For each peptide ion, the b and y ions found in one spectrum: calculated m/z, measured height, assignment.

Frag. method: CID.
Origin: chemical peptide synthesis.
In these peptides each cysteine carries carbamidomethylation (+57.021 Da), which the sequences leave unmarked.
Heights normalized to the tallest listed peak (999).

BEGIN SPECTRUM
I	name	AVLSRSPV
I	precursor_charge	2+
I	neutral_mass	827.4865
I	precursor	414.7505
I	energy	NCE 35
Mass         rel_int      Ion
======================================
171.113      350          b2
215.139      90           y2
284.197      120          b3
302.171      50           y3
329.698      450          y6++
356.211      160          b7++
371.229      40           b4
379.232      40           y7++
458.272      50           y4
527.330      60           b5
545.304      330          y5
614.362      120          b6
658.388      999          y6
711.415      60           b7
END SPECTRUM

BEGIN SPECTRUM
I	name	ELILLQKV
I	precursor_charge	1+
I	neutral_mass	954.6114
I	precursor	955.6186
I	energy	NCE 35
Mass         rel_int      Ion
======================================
356.218      529          b3
374.240      200          y3
469.302      839          b4
487.324      410          y4
582.386      539          b5
600.408      539          y5
710.445      859          b6
713.492      220          y6
826.576      260          y7
838.540      999          b7
END SPECTRUM

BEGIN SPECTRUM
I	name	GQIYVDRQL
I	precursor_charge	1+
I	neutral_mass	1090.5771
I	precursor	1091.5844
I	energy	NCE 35
Mass         rel_int      Ion
======================================
416.262      899          y3
462.235      33           b4
531.289      50           y4
561.303      67           b5
630.357      83           y5
793.420      50           y6
832.431      999          b7
906.504      83           y7
960.490      300          b8
1034.563     50           y8
END SPECTRUM

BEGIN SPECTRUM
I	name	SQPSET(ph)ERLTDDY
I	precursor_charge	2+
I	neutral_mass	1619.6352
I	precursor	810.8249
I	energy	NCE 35
Mass         rel_int      Ion
======================================
297.108      20           y2
391.688      10           y6++
412.135      20           y3
456.209      10           y7++
498.195      20           b8++
513.183      30           y4
529.225      20           b5
546.716      20           y8++
554.737      20           b9++
605.261      20           b10++
611.237      30           y9++
626.267      50           y5
654.753      300          y10++
662.774      60           b11++
703.280      999          y11++
710.239      20           b6
720.288      90           b12++
767.309      60           y12++
782.368      739          y6
839.282      20           b7
911.411      40           y7
995.383      50           b8
1092.425     60           y8
1108.467     30           b9
1209.515     20           b10
1308.499     30           y10
1324.542     10           b11
1405.552     220          y11
END SPECTRUM

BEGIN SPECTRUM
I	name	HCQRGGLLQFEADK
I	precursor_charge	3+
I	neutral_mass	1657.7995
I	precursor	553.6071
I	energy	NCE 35
Mass         rel_int      Ion
======================================
262.140      80           y2
291.632      30           b4++
298.097      100          b2
320.143      10           b5++
333.177      150          y3
348.653      40           b6++
405.195      110          b7++
425.719      20           y7++
426.155      20           b3
462.219      220          y4
482.261      10           y8++
510.772      30           y9++
525.767      410          b9++
539.282      40           y10++
582.257      20           b4
599.301      120          b10++
609.288      120          y5
617.333      30           y11++
663.822      509          b11++
681.362      160          y12++
696.299      10           b6
699.341      270          b12++
737.346      90           y6
756.854      370          b13++
761.378      999          y13++
809.384      60           b7
850.430      50           y7
922.468      80           b8
1050.526     30           b9
1077.557     20           y10
END SPECTRUM

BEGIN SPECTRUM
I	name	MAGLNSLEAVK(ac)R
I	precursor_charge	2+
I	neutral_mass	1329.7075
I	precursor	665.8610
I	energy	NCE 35
Mass         rel_int      Ion
======================================
203.085      70           b2
260.106      160          b3
345.224      779          y2
373.190      140          b4
379.232      10           y6++
444.293      320          y3
487.233      170          b5
515.330      639          y4
536.311      100          y9++
564.822      130          y10++
574.265      100          b6
578.805      90           b11++
600.341      250          y11++
644.373      999          y5
687.349      110          b7
757.457      340          y6
816.392      140          b8
844.489      440          y7
887.429      90           b9
958.532      579          y8
986.498      200          b10
1071.616     50           y9
1128.637     120          y10
1156.603     160          b11
1199.674     30           y11
END SPECTRUM